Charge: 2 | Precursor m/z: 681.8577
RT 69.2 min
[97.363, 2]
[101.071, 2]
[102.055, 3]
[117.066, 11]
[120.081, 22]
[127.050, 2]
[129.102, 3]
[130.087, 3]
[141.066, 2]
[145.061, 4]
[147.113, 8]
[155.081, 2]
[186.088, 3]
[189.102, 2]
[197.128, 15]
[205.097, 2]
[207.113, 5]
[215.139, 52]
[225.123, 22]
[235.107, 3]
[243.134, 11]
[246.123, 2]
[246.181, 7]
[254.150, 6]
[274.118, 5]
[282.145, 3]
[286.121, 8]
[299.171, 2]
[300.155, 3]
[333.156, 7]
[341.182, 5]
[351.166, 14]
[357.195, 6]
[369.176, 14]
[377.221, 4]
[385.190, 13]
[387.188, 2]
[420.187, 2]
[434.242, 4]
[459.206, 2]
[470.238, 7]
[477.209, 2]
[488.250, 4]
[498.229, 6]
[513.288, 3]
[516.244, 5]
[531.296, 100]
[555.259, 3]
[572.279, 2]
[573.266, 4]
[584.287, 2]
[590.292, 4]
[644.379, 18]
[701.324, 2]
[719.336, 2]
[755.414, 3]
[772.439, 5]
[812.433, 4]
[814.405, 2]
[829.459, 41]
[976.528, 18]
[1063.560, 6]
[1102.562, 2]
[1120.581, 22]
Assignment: ELGSFGQIPGMVK
Estimated confidence: 0.99
Molecular formula: C61H99N15O18S; Error: -0.3 ppm; Share of listed intensity explained: 83%; Backbone bonds with an ion: 11 of 12; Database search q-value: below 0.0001; Protein: Small ribosomal subunit protein uS14 (rpsN, A1B040); Residues: 86-98; Protein's organism: Paracoccus denitrificans; Order not shown by the fragments: E1-L2
Labelled peaks: y5 (531.30), a2 (215.14), y8 (829.46), b2-H2O (225.12), y11 (1120.58), Imm-F (120.08), y6 (644.38), y9 (976.53), b4-H2O (369.18), int. PGMV (385.19), b2 (243.13), int. GS-CO (117.07), int. PGM (286.12), y1 (147.11), int. FGQ (333.16), y2 (246.18), y10 (1063.56), b5-H2O (516.24), y7 (772.44), int. SF-CO (207.11), b6-H2O (573.27), y4 (434.24), int. GS (145.06), y8-NH3 (812.43), y3 (377.22), y7-NH3 (755.41), y1-NH3 (130.09), int. GQ (186.09), b3-H2O (282.15), a1 (102.06), b3 (300.16), y1-H2O (129.10), int. SF (235.11), b4 (387.19), int. PG (155.08), b7-H2O (701.32), b7 (719.34), y11-H2O (1102.56), int. GS-H2O (127.05), int. GQI (299.17), int. FG (205.10), int. SFGQ (420.19), b8-H2O (814.41), Imm-Q (101.07)

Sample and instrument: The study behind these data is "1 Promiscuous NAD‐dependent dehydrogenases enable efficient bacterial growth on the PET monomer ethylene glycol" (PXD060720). Sample: Paracoccus denitrificans SD1. Sample conditions: material: cells. Peptides were produced with trypsin as the protease. The spectra come from Orbitrap Exploris 480, and fragmentation was by HCD.